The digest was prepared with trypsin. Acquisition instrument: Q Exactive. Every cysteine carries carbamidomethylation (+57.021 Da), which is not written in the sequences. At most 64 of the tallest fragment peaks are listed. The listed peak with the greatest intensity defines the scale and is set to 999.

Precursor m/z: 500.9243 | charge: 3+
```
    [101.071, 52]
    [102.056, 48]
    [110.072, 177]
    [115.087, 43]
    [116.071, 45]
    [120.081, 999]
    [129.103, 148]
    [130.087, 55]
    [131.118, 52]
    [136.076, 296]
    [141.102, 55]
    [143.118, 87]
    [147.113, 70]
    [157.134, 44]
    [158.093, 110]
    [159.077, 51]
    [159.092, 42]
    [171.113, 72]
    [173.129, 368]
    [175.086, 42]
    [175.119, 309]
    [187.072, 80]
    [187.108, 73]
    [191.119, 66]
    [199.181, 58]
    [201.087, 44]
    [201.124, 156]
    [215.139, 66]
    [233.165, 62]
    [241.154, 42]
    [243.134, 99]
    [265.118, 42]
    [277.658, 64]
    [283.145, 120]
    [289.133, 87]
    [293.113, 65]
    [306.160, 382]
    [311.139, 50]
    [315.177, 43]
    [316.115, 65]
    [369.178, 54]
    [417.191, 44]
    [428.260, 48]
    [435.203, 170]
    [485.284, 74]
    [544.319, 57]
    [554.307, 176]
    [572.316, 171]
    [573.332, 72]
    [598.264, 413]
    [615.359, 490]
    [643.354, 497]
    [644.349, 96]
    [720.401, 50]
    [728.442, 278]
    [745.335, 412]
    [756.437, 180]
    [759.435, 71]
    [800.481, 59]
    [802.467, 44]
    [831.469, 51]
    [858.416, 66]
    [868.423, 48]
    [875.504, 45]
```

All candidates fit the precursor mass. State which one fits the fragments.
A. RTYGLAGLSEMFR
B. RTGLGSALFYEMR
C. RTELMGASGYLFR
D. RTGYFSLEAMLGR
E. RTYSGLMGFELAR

The answer is B.

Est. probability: 99%
Ions assigned: 102.056 imm. E, 120.081 imm. F, 136.076 imm. Y, 143.118 int(GL-CO), 158.093 b3^2, 159.077 int(TG), 171.113 int(GL), 175.119 y1, 265.118 int(YE-CO), 277.658 b6-H2O^2, 283.145 int(FY-CO), 289.133 y2-NH3, 293.113 int(YE), 306.160 y2, 311.139 int(FY), 315.177 b3, 417.191 y3-H2O, 428.260 b4, 435.203 y3, 485.284 b5, 544.319 a6, 554.307 b6-H2O, 572.316 b6, 598.264 y4, 615.359 a7, 643.354 b7, 728.442 a8, 745.335 y5, 756.437 b8, 858.416 y6